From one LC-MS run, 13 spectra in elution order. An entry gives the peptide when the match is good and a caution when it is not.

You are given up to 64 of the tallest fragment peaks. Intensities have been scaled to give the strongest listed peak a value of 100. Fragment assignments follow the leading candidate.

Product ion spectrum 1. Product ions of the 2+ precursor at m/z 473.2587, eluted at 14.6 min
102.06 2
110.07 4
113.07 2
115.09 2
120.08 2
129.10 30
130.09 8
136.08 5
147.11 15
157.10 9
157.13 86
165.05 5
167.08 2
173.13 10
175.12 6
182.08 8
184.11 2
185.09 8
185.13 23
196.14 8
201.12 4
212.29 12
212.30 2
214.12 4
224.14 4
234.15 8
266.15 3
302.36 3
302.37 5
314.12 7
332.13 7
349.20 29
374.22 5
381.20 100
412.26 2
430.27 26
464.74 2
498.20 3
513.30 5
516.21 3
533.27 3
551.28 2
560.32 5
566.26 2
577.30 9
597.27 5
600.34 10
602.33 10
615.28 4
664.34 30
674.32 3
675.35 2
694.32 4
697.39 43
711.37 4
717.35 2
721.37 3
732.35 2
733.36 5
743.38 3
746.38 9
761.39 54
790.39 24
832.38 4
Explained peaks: 147.11: y1 +K; 430.27: y4 +PSV; 577.30: y5 +M[Oxidation]; 664.34: y6 +S; 761.39: y7 +P; 381.20: y7++; 185.13: b2 +AL; 129.10: y1-H2O; 130.09: y1-NH3; 412.26: y4-H2O; 513.30: y5-CH4SO; 600.34: y6-CH4SO; 697.39: y7-CH4SO; 743.38: y7-H2O; 349.20: y7-CH4SO++; 157.13: a2; 167.08: internal PS-H2O; 185.09: internal PS; 314.12: internal PSM[Oxidation]-H2O; 332.13: internal PSM[Oxidation]; 516.21: internal PSM[Oxidation]PS; 615.28: internal PSM[Oxidation]PSV
Peptide candidates: {"ALPSM[Oxidation]PSVK": "probable, 95%"}
Calculated mass: 944.5001 Da
Precursor mass error: +2.9 ppm
Explained intensity: 71%
Precursor neutral mass: 944.503 Da
Order not shown by the fragments: A1-L2, P6-V8
Likely interfering peptide: GVGMEVAQR, charge 2, m/z 473.74; its peaks: 157.10: b2; 175.12: y1; 214.12: b3; 374.22: y3; 602.33: y5; 733.36: y6; 790.39: y7

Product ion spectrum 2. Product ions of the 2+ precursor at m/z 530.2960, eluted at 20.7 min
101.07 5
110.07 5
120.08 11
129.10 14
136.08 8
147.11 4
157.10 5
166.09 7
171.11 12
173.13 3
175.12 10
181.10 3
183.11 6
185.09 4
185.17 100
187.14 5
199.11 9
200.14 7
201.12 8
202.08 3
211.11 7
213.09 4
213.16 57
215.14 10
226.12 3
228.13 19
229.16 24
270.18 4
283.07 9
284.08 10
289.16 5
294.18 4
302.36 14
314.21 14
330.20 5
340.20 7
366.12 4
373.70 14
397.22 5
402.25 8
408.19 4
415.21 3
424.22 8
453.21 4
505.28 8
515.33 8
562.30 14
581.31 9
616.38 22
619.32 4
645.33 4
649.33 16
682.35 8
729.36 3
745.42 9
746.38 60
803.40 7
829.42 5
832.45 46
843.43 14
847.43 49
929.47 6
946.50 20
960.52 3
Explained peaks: none
Peptide candidates: no peptide assigned
Precursor neutral mass: 1058.577 Da

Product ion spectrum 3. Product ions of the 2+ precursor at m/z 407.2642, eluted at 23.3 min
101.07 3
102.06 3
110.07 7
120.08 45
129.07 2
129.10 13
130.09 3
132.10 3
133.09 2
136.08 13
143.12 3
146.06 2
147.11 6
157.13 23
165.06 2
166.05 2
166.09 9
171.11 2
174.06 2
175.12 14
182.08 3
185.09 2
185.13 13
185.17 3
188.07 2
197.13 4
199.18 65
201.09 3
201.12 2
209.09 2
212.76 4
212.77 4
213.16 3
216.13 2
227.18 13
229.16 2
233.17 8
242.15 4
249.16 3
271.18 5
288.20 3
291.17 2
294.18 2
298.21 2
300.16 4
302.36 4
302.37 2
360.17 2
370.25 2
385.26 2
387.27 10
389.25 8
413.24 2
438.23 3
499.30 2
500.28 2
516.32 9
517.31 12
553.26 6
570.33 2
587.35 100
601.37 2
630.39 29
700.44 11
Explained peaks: 175.12: y1 +R; 288.20: y2 +I; 387.27: y3 +V; 516.32: y4 +E; 587.35: y5 +A; 294.18: y5++; 700.44: y6 +I; 227.18: b2 +LI; 298.21: b3 +A; 271.18: y2-NH3; 370.25: y3-NH3; 570.33: y5-NH3; 199.18: a2; 157.13: internal IA-CO; 185.13: internal IA; 185.17: internal VI-CO; 201.09: internal AE; 213.16: internal VI; 300.16: internal AEV; 413.24: internal IAEV; 102.06: imm(E)
Peptide candidates: {"LIAEVIR": "probable, 95%"}
Calculated mass: 812.5120 Da
Precursor mass error: +2.3 ppm
Explained intensity: 56%
Organism: Legionella pneumophila
Precursor neutral mass: 812.514 Da
Order not shown by the fragments: none

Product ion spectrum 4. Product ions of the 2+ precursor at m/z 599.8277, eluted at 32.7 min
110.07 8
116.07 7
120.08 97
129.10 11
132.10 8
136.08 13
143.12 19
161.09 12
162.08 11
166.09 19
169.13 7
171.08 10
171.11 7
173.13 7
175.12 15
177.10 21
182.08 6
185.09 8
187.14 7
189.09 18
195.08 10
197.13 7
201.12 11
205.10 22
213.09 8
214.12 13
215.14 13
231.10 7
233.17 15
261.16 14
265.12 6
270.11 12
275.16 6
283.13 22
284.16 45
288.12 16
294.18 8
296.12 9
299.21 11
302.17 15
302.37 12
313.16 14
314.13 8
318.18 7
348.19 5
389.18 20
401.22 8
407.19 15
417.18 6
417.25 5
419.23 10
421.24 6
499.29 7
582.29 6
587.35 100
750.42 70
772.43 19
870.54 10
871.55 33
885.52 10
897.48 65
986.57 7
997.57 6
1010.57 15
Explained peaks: 175.12: y1 +R; 587.35: y5; 294.18: y5++; 750.42: y6 +Y; 897.48: y7 +F; 1010.57: y8 +L; 189.09: b2 +TS; 302.17: b3 +L; 171.08: b2-H2O; 284.16: b3-H2O; 161.09: a2; 173.13: internal SL-CO; 187.14: internal TI-CO; 197.13: internal TI-H2O; 201.12: internal SL; 215.14: internal TI; 233.17: internal LF-CO; 261.16: internal LF; 348.19: internal SLF; 120.08: imm(F); 136.08: imm(Y)
Peptide candidates: {"TSLFYPTTIR": "probable, 85%", "something unlisted": "outside chance, 15%"}
Calculated mass: 1197.6394 Da
Precursor mass error: +1.2 ppm
Explained intensity: 54%
Precursor neutral mass: 1197.641 Da
Order not shown by the fragments: T1-S2, P6-I9

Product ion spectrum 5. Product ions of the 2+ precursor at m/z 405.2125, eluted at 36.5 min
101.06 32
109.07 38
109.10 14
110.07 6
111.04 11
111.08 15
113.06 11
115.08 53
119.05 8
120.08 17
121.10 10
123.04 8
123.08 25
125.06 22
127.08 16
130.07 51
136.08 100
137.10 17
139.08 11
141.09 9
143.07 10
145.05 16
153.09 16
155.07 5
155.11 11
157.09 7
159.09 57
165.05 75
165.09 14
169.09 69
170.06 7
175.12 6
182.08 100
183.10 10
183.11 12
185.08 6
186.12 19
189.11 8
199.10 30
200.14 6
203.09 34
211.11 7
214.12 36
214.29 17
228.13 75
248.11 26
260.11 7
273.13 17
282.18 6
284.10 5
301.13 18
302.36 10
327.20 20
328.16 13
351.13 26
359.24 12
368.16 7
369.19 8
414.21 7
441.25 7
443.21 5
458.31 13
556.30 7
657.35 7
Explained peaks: none
Peptide candidates: no reliable match
Precursor neutral mass: 808.410 Da

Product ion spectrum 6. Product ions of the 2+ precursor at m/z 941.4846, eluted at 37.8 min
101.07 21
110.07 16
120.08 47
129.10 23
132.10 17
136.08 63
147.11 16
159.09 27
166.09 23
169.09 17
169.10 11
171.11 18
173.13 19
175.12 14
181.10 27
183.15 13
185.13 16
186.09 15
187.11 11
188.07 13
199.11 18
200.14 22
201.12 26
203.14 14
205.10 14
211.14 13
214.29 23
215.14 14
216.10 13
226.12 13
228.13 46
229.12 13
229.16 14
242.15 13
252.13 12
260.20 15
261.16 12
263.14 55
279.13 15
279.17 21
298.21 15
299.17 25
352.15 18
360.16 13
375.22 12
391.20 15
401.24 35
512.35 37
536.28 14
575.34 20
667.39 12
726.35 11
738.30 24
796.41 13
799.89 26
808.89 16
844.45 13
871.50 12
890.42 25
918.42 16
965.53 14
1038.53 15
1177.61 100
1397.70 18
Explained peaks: none
Peptide candidates: no reliable match
Precursor neutral mass: 1880.955 Da

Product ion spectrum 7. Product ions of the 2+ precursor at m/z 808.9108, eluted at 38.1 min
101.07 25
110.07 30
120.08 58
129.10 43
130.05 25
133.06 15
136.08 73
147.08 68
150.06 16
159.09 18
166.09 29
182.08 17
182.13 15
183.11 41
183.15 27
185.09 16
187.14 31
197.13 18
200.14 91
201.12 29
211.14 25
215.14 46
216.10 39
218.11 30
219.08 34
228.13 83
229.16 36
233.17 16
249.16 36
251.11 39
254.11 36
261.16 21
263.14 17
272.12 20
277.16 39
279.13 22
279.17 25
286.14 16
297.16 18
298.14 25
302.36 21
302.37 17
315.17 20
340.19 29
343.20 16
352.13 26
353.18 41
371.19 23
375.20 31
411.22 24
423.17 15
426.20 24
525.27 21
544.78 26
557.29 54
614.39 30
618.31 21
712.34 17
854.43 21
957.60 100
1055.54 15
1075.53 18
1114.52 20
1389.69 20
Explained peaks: none
Peptide candidates: no peptide assigned
Precursor neutral mass: 1615.807 Da

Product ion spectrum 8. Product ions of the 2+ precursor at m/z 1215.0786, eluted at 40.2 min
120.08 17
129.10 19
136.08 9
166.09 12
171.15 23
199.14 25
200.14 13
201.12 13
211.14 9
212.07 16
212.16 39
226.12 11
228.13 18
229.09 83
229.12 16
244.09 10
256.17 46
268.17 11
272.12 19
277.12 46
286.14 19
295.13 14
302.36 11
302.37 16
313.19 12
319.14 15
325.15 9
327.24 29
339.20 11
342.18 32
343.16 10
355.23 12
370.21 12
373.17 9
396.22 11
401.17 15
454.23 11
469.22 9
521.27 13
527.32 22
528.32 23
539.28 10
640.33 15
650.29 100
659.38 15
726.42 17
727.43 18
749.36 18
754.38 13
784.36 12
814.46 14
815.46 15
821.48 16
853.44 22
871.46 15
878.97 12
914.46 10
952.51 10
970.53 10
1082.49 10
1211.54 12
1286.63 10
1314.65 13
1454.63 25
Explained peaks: none
Peptide candidates: unassigned
Precursor neutral mass: 2428.143 Da

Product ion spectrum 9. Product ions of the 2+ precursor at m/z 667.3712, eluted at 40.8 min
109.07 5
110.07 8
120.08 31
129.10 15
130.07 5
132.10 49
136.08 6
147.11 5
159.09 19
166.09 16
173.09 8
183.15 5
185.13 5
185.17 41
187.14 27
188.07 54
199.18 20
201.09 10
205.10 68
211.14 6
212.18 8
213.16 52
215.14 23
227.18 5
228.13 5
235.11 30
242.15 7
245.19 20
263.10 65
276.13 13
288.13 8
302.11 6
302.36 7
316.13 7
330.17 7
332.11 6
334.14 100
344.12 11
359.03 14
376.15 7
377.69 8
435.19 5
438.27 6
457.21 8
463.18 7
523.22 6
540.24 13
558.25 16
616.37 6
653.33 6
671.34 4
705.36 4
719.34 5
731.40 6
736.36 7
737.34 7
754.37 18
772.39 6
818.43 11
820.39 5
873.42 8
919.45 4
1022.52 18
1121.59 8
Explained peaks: none
Peptide candidates: no confident match
Precursor neutral mass: 1332.728 Da

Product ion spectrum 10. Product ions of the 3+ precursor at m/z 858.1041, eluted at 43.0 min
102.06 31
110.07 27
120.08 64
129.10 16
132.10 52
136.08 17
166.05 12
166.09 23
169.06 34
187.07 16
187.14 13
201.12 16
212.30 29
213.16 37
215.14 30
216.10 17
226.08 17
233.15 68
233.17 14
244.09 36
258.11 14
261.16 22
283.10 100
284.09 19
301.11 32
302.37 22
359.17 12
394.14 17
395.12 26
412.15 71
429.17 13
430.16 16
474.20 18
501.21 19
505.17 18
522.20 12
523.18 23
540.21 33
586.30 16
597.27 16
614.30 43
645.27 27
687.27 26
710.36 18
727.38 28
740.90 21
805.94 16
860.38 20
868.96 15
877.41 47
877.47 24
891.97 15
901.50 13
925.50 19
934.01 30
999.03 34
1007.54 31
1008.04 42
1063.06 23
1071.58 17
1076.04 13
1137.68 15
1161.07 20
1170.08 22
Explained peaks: none
Peptide candidates: no peptide assigned
Precursor neutral mass: 2571.290 Da

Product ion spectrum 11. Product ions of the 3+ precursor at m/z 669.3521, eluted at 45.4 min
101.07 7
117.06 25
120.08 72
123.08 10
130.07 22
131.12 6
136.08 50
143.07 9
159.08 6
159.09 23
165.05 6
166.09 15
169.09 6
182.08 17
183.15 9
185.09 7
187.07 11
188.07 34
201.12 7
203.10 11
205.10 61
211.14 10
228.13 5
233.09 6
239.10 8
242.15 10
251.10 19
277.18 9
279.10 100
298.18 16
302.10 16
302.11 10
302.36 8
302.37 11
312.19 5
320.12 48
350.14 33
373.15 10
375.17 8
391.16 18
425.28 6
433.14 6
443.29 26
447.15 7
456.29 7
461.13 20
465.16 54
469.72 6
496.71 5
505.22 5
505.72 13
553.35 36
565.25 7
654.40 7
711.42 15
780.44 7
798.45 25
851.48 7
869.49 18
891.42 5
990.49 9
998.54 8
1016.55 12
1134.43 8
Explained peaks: 456.29: y4; 553.35: y5 +P; 277.18: y5++; 654.40: y6 +T; 711.42: y7 +G; 798.45: y8 +S; 869.49: y9 +A; 1016.55: y10 +F; 203.10: b2 +TT; 891.42: b9; 990.49: b10 +V; 780.44: y8-H2O; 851.48: y9-H2O; 998.54: y10-H2O; 185.09: b2-H2O; 298.18: b3-H2O; 120.08: imm(F)
Peptide candidates: {"TTIFADAGNVFASGTPPALR": "probable, 90%"}
Calculated mass: 2005.0269 Da
Precursor mass error: +3.8 ppm
Explained intensity: 25%
Precursor neutral mass: 2005.034 Da
Order not shown by the fragments: I3-N9, P17-R20

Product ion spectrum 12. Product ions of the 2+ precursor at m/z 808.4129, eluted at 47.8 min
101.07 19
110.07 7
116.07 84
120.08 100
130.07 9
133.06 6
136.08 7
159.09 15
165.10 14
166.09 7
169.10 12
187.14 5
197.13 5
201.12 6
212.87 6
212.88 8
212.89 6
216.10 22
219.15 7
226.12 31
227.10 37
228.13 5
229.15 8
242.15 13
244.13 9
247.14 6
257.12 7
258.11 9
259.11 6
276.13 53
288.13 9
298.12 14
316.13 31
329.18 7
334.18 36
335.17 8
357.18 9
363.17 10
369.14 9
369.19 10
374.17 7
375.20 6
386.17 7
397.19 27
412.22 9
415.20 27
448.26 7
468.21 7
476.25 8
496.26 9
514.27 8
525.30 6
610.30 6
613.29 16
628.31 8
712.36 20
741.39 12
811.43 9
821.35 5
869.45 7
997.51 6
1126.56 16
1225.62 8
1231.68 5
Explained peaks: 116.07: y1 +P; 244.13: y2 +Q; 316.13: b2 +EW; 415.20: b3 +V; 514.27: b4 +V; 628.31: b6 +GG; 741.39: b7 +I; 869.45: b8 +Q; 997.51: b9 +Q; 1126.56: b10 +E; 1225.62: b11 +V; 226.12: y2-H2O; 227.10: y2-NH3; 374.17: y3-NH3; 298.12: b2-H2O; 397.19: b3-H2O; 496.26: b4-H2O; 610.30: b6-H2O; 288.13: a2; 219.15: internal VF-CO; 228.13: internal GGI; 242.15: internal IQ; 247.14: internal VF; 257.12: internal QQ; 258.11: internal QE; 276.13: internal FQ; 357.18: internal QEV; 375.20: internal VFQ; 386.17: internal QQE; 101.07: imm(Q); 120.08: imm(F); 159.09: imm(W)
Peptide candidates: {"EWVVGGIQQEVFQP": "secure, 99%"}
Calculated mass: 1614.8042 Da
Precursor mass error: +4.4 ppm
Explained intensity: 67%
Precursor neutral mass: 1614.811 Da
Order not shown by the fragments: E1-W2

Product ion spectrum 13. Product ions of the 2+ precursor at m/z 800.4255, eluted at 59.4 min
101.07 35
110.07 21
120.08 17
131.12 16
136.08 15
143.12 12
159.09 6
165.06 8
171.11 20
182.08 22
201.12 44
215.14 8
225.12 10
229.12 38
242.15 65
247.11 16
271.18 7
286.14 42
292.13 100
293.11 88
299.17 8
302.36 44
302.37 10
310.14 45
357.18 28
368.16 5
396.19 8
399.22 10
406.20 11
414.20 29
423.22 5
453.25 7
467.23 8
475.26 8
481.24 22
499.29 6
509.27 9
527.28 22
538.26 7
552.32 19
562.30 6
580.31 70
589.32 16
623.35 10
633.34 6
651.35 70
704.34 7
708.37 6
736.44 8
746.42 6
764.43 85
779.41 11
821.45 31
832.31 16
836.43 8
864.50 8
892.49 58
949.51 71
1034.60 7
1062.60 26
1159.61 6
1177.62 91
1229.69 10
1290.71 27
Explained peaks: none
Peptide candidates: none found
Precursor neutral mass: 1598.836 Da

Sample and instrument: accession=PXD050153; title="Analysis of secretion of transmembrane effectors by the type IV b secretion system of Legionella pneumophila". Species sampled: Legionella pneumophila. The study asks how transmembrane-domain effectors of Legionella pneumophila are secreted by the type IVb (Dot/Icm) secretion system. Bacterial crude membranes were separated on a sucrose density gradient into 12 fractions, and fractions were analysed by in-gel digestion and LC-MS/MS to profile effector localisation. Some inner membrane samples were urea-extracted before analysis. Digestion enzyme: trypsin. How were the spectra acquired? On Q Exactive, using HCD.